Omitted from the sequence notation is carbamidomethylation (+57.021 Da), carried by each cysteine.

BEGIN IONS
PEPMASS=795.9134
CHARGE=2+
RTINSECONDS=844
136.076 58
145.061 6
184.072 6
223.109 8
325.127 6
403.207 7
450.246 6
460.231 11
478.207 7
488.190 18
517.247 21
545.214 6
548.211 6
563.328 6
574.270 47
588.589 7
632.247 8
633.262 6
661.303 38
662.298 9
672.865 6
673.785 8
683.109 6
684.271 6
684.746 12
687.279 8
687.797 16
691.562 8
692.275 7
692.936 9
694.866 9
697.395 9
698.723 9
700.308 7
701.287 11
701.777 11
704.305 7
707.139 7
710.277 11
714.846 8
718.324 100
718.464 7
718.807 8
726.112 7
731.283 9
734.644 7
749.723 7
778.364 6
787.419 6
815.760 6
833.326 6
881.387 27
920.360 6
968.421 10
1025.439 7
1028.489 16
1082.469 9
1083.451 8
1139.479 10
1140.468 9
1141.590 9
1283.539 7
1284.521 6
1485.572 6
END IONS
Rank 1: unknown

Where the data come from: Species sampled: Homo sapiens. Sample details: strain: HEK293A; material: cell lysate immunoprecipitate; extract: S-protein agarose pull-down, SDS-PAGE gel slices, trypsin digest. The protein sample was treated with trypsin for digestion. The peptide ions were fragmented by HCD; the mass spectrometer was LTQ Orbitrap Elite.